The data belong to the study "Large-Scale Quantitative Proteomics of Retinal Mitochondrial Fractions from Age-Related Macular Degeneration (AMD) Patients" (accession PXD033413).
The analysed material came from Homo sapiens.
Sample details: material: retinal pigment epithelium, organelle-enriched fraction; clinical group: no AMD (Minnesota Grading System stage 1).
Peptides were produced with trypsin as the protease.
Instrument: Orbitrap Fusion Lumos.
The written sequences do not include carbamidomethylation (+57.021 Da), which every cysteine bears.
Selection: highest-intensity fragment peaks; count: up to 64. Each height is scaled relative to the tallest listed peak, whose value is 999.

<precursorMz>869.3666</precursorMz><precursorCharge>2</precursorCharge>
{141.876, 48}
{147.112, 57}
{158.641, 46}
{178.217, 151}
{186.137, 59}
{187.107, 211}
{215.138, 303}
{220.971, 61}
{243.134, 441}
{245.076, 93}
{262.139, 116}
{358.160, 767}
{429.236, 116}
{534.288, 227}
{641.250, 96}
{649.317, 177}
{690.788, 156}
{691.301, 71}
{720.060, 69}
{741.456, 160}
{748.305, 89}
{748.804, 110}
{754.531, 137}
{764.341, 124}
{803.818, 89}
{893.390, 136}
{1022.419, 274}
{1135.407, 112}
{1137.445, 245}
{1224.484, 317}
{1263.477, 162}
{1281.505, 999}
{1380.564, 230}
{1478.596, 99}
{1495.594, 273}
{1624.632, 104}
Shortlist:
- IEDVGSDEEDDSGKDK (0.99)
Chemical formula: C68H108N18O35; Explained intensity: 82%; Bonds covered: 13 of 15; Order not fixed by the main ion series: S12-K14
Fragment ions: 147.112 (y1); 262.139 (y2); 534.288 (y5); 649.317 (y6); 764.341 (y7); 893.390 (y8); 1022.419 (y9); 1137.445 (y10); 1224.484 (y11); 1281.505 (y12); 641.250 (y12++); 1380.564 (y13); 690.788 (y13++); 1495.594 (y14); 748.305 (y14++); 1624.632 (y15); 243.134 (b2); 358.160 (b3); 1263.477 (y12-H2O); 1478.596 (y14-NH3); 803.818 (y15-H2O++); 215.138 (a2); 245.076 (int(ED)); 748.804 (y14++ M+1)